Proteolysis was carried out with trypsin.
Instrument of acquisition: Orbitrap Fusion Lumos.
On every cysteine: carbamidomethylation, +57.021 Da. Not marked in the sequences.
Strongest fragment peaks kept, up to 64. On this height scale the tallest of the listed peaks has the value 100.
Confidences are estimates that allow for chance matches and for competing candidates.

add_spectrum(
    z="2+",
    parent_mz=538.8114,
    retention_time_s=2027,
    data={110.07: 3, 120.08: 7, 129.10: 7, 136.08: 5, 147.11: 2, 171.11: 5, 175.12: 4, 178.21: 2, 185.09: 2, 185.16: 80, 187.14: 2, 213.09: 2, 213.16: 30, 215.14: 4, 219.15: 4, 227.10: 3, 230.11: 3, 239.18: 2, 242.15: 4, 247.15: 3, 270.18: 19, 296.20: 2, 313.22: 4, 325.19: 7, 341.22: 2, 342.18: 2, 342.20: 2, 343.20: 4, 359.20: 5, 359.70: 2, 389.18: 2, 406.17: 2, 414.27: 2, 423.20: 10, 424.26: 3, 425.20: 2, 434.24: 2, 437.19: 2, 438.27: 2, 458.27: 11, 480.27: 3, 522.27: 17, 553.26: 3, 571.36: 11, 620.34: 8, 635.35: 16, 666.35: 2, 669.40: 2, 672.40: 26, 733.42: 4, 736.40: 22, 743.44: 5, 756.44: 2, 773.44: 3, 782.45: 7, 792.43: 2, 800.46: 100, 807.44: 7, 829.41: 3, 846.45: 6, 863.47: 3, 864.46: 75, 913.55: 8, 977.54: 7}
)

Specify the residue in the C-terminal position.
R = arginine.

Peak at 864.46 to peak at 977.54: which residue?
The residue mass of leucine or isoleucine (L/I) is 113.08, which matches the gap of 113.08.

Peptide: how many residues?
Length: 10 residues.

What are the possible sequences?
{"VLGATLVTM[+15.9949]R": "near certain, 99%"}

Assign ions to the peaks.
| m/z | ion |
|---|---|
| 171.11 | int LG |
| 175.12 | y1 |
| 185.16 | a2 |
| 187.14 | int TL-CO |
| 213.16 | b2 |
| 215.14 | int TL |
| 230.11 | int GAT |
| 242.15 | int LGA |
| 270.18 | b3 |
| 313.22 | a4 |
| 341.22 | b4 |
| 343.20 | int LGAT |
| 359.20 | y3-CH4SO |
| 359.70 | y6-H2O++ |
| 406.17 | y3-NH3 |
| 423.20 | y3 |
| 424.26 | b5-H2O |
| 458.27 | y4-CH4SO |
| 480.27 | y9-H2O++ |
| 522.27 | y4 |
| 571.36 | y5-CH4SO |
| 635.35 | y5 |
| 672.40 | y6-CH4SO |
| 736.40 | y6 |
| 743.44 | y7-CH4SO |
| 800.46 | y8-CH4SO |
| 807.44 | y7 |
| 846.45 | y8-H2O |
| 864.46 | y8 |
| 913.55 | y9-CH4SO |
| 977.54 | y9 |
Probably mixed in: VFYLGAYDK/2 at m/z 538.28, with y1 147.11, b2 247.15, y3 425.20, y5 553.26, y6 666.35, y7 829.41